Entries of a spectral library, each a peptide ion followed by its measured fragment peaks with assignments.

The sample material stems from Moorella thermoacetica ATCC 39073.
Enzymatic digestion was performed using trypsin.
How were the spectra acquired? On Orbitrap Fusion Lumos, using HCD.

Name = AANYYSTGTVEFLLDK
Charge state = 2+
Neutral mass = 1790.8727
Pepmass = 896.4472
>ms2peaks
110.072 <69>,
120.081 <99> <immonium F>,
129.102 <104> <y1-H2O>,
136.076 <367> <immonium Y>,
143.082 <179> <b2>,
143.118 <62>,
147.113 <102> <y1>,
175.119 <258>,
178.246 <448>,
181.109 <75>,
183.149 <69>,
186.088 <128>,
192.077 <117>,
209.104 <1000>,
230.114 <95>,
233.094 <69>,
233.128 <81>,
244.093 <100>,
250.119 <310>,
257.124 <577> <b3>,
261.124 <139>,
262.139 <178> <y2>,
278.115 <156>,
288.203 <360>,
299.140 <105>,
308.172 <558>,
349.153 <107> <int. ANY>,
375.168 <248>,
375.225 <170> <y3>,
392.195 <291> <a4>,
420.189 <172> <b4>,
441.177 <86> <int. NYY>,
467.194 <97>,
488.311 <206> <y4>,
510.230 <67>,
516.246 <70>,
538.234 <106>,
542.260 <69>,
613.289 <64>,
635.382 <226> <y5>,
704.330 <84>,
764.418 <189> <y6>,
817.403 <60>,
854.512 <169>,
863.494 <102> <y7>,
887.885 <108>,
920.459 <83>,
964.529 <82> <y8>,
965.542 <142>,
1021.567 <204> <y9>,
1074.497 <64>,
1122.608 <211> <y10>,
1156.585 <69>,
1173.592 <74>,
1191.611 <79> <y11-H2O>,
1192.629 <73> <y11-NH3>,
1209.641 <514> <y11>,
1274.602 <98>,
1286.571 <70> <b12-H2O>,
1372.705 <318> <y12>,
1387.667 <65>,
1483.725 <215>,
1484.727 <963>,
1583.802 <92>
$$$$
Match confidence: 99%